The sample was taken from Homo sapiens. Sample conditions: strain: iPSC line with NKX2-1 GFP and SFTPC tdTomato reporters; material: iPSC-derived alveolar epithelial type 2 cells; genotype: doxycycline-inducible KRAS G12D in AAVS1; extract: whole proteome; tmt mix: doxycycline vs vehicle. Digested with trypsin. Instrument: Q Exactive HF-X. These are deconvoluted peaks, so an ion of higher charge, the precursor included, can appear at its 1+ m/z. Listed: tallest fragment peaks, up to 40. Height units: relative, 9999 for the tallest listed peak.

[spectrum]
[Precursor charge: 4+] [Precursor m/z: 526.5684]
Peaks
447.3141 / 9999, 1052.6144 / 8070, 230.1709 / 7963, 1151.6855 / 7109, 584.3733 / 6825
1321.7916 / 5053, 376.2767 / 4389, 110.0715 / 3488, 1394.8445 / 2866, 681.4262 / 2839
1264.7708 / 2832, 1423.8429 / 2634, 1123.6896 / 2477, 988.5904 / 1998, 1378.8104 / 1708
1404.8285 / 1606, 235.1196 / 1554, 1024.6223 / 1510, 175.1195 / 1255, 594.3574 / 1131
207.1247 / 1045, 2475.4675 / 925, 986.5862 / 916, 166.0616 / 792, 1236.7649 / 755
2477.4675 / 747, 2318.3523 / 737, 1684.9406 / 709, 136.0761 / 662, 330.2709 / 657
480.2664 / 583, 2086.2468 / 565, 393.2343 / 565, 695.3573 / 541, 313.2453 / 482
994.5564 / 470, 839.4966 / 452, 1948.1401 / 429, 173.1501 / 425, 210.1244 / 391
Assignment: [+229.1629]-YSSQK[+229.1629]VIGTPHAK[+229.1629], probability 99%
PTMs: a TMT 6/10/11-plex tag on the N-terminus, a TMT 6/10/11-plex tag on K5 and a TMT 6/10/11-plex tag on K13
Formula: C87[13C]12H162N21[15N]3O25
Mass error: -0.6 ppm
Intensity explained: 77%
Bond coverage: 11 of 12
Taxon: Homo sapiens
Observed mass: 2102.244 Da
Order not fixed by the main ion series: S3-Q4
Matched peaks:
447.3141 → y2
1052.6144 → b5
230.1709 → whole tag
1151.6855 → b6
584.3733 → y3
1321.7916 → b8
376.2767 → y1
110.0715 → imm H
681.4262 → y4
1264.7708 → b7
1123.6896 → a6
1404.8285 → b9-H2O
235.1196 → int(PH)
1024.6223 → a5
207.1247 → int(PH-CO)
136.0761 → imm Y
480.2664 → b2
393.2343 → b1
695.3573 → b4
839.4966 → y6